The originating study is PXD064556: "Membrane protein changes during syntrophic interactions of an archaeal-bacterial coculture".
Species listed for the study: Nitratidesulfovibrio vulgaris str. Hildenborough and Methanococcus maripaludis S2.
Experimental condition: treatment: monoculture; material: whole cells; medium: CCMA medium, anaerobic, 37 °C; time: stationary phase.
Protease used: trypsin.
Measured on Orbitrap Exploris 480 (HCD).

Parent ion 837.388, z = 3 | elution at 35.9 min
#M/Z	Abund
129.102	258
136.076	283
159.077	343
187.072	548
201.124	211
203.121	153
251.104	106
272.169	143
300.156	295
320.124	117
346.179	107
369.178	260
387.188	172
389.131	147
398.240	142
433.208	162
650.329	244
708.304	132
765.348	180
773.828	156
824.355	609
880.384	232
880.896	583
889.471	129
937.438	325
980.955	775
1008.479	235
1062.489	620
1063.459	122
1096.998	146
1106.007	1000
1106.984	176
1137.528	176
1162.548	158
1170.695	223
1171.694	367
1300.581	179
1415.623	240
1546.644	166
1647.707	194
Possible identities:
1) DALSYSLLTMDYEKDDYNTPR (confident, 99%)
Modifications: none; Share of listed intensity explained: 82%; Backbone bonds with an ion: 16 of 20; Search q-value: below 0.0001; Source protein: IMP cyclohydrolase (purO, Q6LXN9); Residues whose order the peaks leave open: D1-A2, Y17-T19, P20-R21
Peak assignments:
immonium Y 136.076
a2 159.077
b2 187.072
internal LS 201.124
internal SY 251.104
y2 272.169
b3 300.156
internal LTM 346.179
b4-H2O 369.178
b4 387.188
y5 650.329
y11^2 708.304
y6 765.348
y12^2 773.828
y13^2 824.355
y7 880.384
y14^2 880.896
y15^2 937.438
y16^2 980.955
y8 1008.479
y17^2 1062.489
y18-H2O^2 1096.998
y18^2 1106.007
y9 1137.528
y19^2 1162.548
y10 1300.581
y11 1415.623
y12 1546.644
y13 1647.707